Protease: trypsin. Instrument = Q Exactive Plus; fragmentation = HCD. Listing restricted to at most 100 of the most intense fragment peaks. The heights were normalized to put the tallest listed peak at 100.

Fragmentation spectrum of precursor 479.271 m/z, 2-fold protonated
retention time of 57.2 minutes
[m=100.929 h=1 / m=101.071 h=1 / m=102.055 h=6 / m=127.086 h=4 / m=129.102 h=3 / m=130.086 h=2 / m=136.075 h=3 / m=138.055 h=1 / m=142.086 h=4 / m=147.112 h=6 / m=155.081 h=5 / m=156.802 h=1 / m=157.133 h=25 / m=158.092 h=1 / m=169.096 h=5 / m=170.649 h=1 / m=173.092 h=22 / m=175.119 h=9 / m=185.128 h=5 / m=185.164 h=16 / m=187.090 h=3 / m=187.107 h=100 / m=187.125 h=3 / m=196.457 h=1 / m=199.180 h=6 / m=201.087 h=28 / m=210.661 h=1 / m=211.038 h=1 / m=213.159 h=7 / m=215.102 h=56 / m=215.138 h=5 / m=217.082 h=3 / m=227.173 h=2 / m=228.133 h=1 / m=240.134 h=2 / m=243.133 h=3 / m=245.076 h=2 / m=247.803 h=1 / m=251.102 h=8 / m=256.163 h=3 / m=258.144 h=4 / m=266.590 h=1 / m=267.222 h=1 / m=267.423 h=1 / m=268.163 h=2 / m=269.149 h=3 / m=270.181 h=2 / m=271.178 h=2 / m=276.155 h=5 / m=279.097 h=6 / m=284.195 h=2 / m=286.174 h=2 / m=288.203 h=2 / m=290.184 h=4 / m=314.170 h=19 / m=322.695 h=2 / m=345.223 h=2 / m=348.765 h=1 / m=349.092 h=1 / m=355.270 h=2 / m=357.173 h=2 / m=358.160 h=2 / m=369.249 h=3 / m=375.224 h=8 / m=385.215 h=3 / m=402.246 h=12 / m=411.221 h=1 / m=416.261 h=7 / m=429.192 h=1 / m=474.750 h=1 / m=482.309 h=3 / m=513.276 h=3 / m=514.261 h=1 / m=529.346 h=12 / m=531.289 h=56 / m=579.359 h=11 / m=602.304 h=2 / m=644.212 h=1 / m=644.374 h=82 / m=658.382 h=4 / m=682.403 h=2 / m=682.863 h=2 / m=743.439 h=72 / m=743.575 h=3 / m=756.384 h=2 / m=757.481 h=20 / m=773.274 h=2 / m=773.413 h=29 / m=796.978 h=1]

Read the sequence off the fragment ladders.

The precursor at m/z 479.271, charge 2+, has a neutral mass of 956.527 Da.

Take water plus a proton (19.018) as the start and read the y series from the C-terminus:
y1 175.119: +156.101 = R
y2 288.203: +113.084 = L/I
y3 402.246: +114.043 = N
y4 531.289: +129.043 = E
y5 644.374: +113.085 = L/I
y6 743.439: +99.065 = V
The last y ion falls 214.10 short of MH+, which corresponds to a mass that would fit D + V

For the b series, read from the N-terminus and start from a proton (1.007):
b2 215.102: +214.095 = a mass that would fit D + V
b3 314.170: +99.068 = V

The steps fix (214.095 Da)VLENLR, where a mass stands for residues that they leave open. Mass does not tell L from I, so L stands for either.

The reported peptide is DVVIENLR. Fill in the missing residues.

214.095 = DV (calculated 214.095)
The peptide's calculated mass is 956.529 Da.

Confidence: high, 99%
Annotated peaks: a2+ (187.107) | y5+ (644.374) | y6+ (743.439) | y4+ (531.289) | b2+ (215.102) | b3+ (314.170) | internal-VI-CO (185.164) | y3+ (402.246) | y1+ (175.119) | internal-VI (213.159) | E immonium (102.055) | internal-IE-CO (215.138) | y3-NH3+ (385.215) | internal-IE (243.133) | y4-H2O+ (513.276) | y5++ (322.695) | y2-NH3+ (271.178) | y2+ (288.203) | a3+ (286.174) | y4-NH3+ (514.261) | y1-NH3+ (158.092) | internal-NL (228.133)